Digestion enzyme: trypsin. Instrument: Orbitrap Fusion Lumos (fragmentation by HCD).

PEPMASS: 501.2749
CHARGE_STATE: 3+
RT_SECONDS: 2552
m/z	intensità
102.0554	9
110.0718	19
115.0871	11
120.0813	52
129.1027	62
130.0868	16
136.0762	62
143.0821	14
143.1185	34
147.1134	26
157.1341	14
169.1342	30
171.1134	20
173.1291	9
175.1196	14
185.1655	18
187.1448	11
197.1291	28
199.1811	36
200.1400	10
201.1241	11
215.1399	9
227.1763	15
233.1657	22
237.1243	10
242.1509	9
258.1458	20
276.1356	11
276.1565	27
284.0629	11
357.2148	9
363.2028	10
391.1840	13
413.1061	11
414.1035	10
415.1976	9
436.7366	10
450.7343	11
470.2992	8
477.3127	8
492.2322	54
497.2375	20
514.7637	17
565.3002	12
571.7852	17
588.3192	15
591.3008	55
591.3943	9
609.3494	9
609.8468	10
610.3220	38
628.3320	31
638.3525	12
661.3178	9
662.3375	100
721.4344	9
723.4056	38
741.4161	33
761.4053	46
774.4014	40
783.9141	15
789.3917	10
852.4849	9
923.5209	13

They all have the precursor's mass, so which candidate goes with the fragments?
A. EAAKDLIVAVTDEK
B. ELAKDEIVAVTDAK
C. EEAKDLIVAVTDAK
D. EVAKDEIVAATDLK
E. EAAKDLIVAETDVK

A fits best. Matched b and y ions per candidate: 9 for A, 1 for B, 1 for C, 1 for D and 6 for E.

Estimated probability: 0.99
What each peak is:
- a1, 102.0554
- y1-H2O, 129.1027
- y1-NH3, 130.0868
- y1, 147.1134
- y2-H2O, 258.1458
- y2, 276.1565
- internal KDL, 357.2148
- y3, 391.1840
- internal KDLI, 470.2992
- y4, 492.2322
- b5-H2O, 497.2375
- y5, 591.3008
- b6-H2O, 610.3220
- b6, 628.3320
- y6, 662.3375
- b7-H2O, 723.4056
- b7, 741.4161
- y7, 761.4053